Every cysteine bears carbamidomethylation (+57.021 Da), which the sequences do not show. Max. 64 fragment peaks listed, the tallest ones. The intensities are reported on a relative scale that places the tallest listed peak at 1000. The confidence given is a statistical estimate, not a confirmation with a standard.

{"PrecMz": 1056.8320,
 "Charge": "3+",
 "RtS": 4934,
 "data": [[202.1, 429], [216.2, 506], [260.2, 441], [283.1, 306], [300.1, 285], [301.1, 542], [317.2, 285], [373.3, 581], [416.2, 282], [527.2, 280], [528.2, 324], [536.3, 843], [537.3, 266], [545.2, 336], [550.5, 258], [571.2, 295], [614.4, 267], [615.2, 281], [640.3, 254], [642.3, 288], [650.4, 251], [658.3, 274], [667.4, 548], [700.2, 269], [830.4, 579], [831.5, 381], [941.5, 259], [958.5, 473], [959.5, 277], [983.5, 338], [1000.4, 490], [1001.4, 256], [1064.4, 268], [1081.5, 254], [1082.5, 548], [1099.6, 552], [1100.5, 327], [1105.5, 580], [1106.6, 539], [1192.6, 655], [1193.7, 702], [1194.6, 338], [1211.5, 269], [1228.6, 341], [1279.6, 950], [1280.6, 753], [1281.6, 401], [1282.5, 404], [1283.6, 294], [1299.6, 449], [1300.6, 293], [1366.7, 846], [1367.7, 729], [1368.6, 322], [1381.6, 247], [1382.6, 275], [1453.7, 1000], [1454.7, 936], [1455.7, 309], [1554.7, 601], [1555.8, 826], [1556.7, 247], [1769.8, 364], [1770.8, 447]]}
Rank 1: NSVDELNNNVEAVSQTSSSSFQYMYLLK with an M+1 precursor (0.80)
Precursor neutral mass: 3167.474 Da (M+1 peak)
Fragment annotation:
y2 260.2
y3 373.3
y4 536.3
y5 667.4
y6 830.4
y7 958.5
y8 1105.5
y9 1192.6
y10 1279.6
y11 1366.7
y12 1453.7
y13 1554.7
y15 1769.8
b2 202.1
b3 301.1
b4 416.2
b5 545.2
b6 658.3
b9 1000.4
b10 1099.6
b10^2+ 550.5
b11 1228.6
b12 1299.6
y7-NH3 941.5
b3-H2O 283.1
b5-H2O 527.2
b5-NH3 528.2
b10-H2O 1081.5
b10-NH3 1082.5
b11-NH3 1211.5
b12-NH3 1282.5
b13-NH3 1381.6
b6-H2O or y10^2+ 640.3
b12^2+ or y5-NH3 650.4
y4 iso1 537.3
y6 iso1 831.5
y7 iso1 959.5
b9 iso1 1001.4
b10 iso1 1100.5
y10 iso1 1280.6
b12-NH3 iso1 1283.6
b12 iso1 1300.6
y11 iso1 1367.7
y15 iso1 1770.8

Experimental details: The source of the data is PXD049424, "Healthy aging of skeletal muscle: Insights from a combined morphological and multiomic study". Sample: Homo sapiens. Sample details: material: skeletal muscle biopsy; clinical group: healthy (no neuromuscular disorder); extract: whole tissue protein lysate, tryptic digest. The enzyme used for digestion was trypsin. Mass spectrometer: Orbitrap Fusion Lumos. Fragmentation method: HCD. Fragment masses are of low resolution, good to about 0.5 m/z.